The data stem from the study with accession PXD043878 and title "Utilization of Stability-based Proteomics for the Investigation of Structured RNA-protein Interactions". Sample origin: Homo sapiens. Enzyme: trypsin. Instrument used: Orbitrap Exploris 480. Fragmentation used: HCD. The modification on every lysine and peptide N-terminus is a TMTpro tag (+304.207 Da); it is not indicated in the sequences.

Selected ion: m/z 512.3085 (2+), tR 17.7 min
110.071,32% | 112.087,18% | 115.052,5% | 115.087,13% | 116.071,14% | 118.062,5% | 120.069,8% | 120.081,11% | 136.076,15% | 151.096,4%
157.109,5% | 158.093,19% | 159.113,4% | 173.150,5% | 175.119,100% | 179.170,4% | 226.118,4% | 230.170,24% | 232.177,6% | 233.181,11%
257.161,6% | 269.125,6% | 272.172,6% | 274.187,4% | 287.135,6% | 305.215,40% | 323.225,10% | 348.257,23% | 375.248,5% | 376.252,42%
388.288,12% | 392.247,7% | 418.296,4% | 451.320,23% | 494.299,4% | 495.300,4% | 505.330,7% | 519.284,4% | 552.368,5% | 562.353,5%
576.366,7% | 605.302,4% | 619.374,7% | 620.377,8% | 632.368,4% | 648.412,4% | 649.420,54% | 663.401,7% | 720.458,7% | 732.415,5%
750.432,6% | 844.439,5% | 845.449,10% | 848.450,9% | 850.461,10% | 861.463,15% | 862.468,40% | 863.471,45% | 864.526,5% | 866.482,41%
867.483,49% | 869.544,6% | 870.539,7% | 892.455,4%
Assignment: SIASSVR
Certainty: firm, 99%
Modified residues: only the fixed ones; Chemical formula: C37[13C]7H79N11[15N]2O14; Calculated monoisotopic mass: 1022.6045 Da; Mass error: -2.0 ppm; Explained intensity: 27%; Bonds covered: 6 of 6; Species: Homo sapiens; Precursor neutral mass: 1022.602 Da; Residues the ladder does not order: none
Annotation: {"112.087": "Imm-R-NH3", "157.109": "y1-H2O", "158.093": "y1-NH3", "175.119": "y1", "257.161": "y2-NH3", "274.187": "y2", "305.215": "cleaved tag", "392.247": "b1", "505.330": "b2", "519.284": "y5", "576.366": "b3", "632.368": "y6", "663.401": "b4", "732.415": "b5-H2O", "750.432": "b5"}